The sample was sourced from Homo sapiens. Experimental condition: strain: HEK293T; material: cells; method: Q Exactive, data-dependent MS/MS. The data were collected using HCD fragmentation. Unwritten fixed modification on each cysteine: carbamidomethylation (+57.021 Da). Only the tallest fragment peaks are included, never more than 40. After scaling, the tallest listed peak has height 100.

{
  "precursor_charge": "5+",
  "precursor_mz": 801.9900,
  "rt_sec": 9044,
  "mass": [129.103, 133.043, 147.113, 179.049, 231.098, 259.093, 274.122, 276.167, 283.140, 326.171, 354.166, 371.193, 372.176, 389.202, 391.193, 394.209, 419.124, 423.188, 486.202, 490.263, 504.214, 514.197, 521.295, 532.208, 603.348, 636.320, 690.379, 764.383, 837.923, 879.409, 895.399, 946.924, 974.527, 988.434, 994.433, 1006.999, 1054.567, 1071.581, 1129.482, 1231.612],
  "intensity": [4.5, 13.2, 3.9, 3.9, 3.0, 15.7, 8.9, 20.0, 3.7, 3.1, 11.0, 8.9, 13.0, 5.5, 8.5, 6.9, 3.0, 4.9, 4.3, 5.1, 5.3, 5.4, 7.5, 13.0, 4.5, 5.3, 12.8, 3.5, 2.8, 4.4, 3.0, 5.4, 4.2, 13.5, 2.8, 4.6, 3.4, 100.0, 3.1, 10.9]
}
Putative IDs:
1. FAEFKIDM(ox)DSKFENSNKDLKEELCPGNLSLVDTR [possible, 60%]
Observed mass: 4004.914 Da
Peak annotations: 276.17 (y2+), 391.19 (y3+), 490.26 (y4+), 603.35 (y5+), 690.38 (y6+), 974.53 (y9+), 1071.58 (y10+), 1231.61 (y11+), 231.10 (int(EE-CO)), 259.09 (int(EE)), 274.12 (int(LC)), 354.17 (int(EEL-H2O)), 372.18 (int(EEL)), 532.21 (int(EELC)), 133.04 (imm. C(cam))